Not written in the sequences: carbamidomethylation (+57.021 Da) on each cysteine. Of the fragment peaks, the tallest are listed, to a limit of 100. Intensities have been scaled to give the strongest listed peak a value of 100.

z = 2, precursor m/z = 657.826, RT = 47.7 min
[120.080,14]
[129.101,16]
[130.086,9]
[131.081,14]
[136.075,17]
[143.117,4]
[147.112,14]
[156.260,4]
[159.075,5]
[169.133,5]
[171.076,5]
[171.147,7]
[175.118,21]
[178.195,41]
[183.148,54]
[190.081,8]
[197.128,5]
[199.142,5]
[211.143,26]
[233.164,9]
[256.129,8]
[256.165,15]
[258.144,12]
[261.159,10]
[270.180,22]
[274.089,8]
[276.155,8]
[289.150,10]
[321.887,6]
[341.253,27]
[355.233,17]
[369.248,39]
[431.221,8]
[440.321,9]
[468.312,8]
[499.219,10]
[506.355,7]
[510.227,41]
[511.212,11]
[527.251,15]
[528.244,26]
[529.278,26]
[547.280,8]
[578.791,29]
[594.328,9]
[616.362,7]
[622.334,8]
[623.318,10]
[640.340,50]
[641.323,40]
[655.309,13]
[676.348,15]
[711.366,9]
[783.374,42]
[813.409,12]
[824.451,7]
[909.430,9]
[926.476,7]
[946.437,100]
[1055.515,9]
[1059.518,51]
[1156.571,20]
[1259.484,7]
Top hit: SAPLYQRPGYY
Match probability: 0.99
Alternatives: none close
Elemental formula: C62H87N15O17
Calculated monoisotopic mass: 1313.6404 Da
Share of listed intensity explained: 28%
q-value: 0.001
Taxon: Homo sapiens
Peak labels: {"131.08": "a2", "136.08": "Y immonium", "159.08": "b2", "256.13": "b3", "499.22": "y4", "578.79": "y9^2", "655.31": "y5", "783.37": "y6", "946.44": "y7", "1059.52": "y8", "1156.57": "y9"}

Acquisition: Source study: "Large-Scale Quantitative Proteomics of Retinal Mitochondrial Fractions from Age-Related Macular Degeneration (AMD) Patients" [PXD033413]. The sample comes from Homo sapiens. Sample conditions: material: retinal pigment epithelium, organelle-enriched fraction; clinical group: early AMD (Minnesota Grading System stage 2). The protease here was trypsin. Acquisition was done on Orbitrap Fusion Lumos.